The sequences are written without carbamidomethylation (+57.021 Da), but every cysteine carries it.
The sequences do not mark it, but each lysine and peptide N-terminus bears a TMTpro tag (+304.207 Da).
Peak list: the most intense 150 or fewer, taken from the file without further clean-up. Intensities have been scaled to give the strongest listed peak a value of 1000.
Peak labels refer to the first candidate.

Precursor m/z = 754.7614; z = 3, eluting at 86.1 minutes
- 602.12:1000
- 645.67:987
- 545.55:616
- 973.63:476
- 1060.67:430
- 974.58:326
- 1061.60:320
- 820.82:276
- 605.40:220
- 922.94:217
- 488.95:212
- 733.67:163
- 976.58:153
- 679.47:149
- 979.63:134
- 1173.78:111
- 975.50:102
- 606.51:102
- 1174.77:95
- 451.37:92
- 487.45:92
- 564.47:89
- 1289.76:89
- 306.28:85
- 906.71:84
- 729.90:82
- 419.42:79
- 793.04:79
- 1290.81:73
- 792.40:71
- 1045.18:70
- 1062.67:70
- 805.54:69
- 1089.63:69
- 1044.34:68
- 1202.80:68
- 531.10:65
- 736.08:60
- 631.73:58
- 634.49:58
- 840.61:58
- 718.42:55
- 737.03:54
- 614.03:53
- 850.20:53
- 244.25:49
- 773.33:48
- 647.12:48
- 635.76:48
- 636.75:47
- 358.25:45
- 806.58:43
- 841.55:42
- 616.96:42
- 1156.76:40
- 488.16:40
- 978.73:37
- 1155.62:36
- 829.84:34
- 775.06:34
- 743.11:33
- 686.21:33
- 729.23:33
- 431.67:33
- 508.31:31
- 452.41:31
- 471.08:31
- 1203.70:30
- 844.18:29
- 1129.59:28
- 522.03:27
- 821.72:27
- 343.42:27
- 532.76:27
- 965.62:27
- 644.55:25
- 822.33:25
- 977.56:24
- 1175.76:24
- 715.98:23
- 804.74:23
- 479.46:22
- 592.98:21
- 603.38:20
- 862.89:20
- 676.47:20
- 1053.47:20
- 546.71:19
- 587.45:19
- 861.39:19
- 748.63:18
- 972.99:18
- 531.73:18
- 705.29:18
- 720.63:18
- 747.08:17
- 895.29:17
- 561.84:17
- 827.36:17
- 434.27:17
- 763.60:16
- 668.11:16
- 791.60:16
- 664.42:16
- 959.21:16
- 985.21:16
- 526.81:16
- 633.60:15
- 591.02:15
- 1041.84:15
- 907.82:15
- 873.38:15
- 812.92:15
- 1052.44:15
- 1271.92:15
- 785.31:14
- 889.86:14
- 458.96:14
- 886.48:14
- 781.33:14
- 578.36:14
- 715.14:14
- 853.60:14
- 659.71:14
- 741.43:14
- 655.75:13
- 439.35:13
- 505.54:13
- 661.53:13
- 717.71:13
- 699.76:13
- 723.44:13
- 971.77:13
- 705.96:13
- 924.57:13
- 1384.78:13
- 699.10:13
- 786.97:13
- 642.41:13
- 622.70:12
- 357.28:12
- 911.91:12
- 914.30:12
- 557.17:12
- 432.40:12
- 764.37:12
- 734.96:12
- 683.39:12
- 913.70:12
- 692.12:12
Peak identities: 306.28 y2 +MR; 419.42 y3 +L; 605.40 y4 +W; 718.42 y5 +I; 805.54 y6 +S; 973.63 y8 +PA; 487.45 y8^2; 1060.67 y9 +S; 531.10 y9^2; 1173.78 y10 +L; 634.49 b3 +EVT; 733.67 b4 +V; 976.58 b6 +QD; 488.95 b6^2; 1089.63 b7 +L; 545.55 b7^2; 1202.80 b8 +L; 602.12 b8^2; 1289.76 b9 +S; 645.67 b9^2; 729.90 b11^2 +PA; 922.94 b14^2 +SIW; 820.82 b13-H2O^2; 806.58 y6+i; 974.58 y8+i; 977.56 b6+i; 1061.60 y9+i; 1174.77 y10+i; 1203.70 b8+i; 1290.81 b9+i
Rank 1: EVTVQDLLSPASIWLMR
P(correct): 0.90
Chemical formula: C96[13C]7H169N23[15N]2O29S
Error: +9.2 ppm
Matched intensity: 65%
Bonds covered: 11 of 16
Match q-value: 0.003
Observed mass: 2261.262 Da
Order taken from the database: E1-T3, Q5-D6, P10-A11, M16-R17

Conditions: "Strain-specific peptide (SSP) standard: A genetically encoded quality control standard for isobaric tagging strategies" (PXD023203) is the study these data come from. The analysed material came from Mus musculus. The sample: material: liver; mixed channels: liver from 8 mouse strains (129S1/SvImJ, A/J, C57BL/6J, CAST/EiJ, NOD/ShiLtJ, NZO/HlLtJ, PWK/PhJ, WSB/EiJ). The proteins had been digested by trypsin. Run on Orbitrap Eclipse, fragmented with CID. MS2 resolution: low (0.5 m/z tolerance).